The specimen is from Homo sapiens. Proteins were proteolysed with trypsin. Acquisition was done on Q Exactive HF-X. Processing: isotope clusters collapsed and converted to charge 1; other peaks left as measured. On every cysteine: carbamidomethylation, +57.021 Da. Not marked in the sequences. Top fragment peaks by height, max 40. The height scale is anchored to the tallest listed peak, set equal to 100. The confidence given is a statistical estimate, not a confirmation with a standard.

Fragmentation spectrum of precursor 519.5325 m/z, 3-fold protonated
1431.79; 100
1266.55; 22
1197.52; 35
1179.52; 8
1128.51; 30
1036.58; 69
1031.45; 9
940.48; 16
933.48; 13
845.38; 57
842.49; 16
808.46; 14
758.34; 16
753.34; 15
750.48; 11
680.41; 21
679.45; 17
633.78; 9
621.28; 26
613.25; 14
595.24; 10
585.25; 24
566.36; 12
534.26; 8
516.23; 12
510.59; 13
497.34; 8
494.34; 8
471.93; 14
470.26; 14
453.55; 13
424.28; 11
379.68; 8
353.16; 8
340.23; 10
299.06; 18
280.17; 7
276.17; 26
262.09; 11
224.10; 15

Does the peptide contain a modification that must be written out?
Yes, it bears phosphorylation on S3.

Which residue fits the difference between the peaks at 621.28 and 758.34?
The spacing of 137.06 matches histidine (H), whose residue mass is 137.06.

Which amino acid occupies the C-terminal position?
Arginine, R.

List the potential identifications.
TCS[Phospho]PWSHSEETR (secure, 98%)

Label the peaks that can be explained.
y2 (276.17), y4 (534.26), y5 (621.28), y6 (758.34), y6^2 (379.68), y7 (845.38), y8 (1031.45), y8^2 (516.23), y9 (1128.51), b2 (262.09), y10-H3PO4 (1197.52)

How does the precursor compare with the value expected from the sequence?
The error is -0.4 ppm relative to the theoretical m/z of 519.5327.

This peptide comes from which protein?
Uncharacterized protein KIAA0232 (KIAA0232, Q92628), residues 710 to 721.

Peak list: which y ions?
y2, y4, y5, y6, y7, y8 and y9.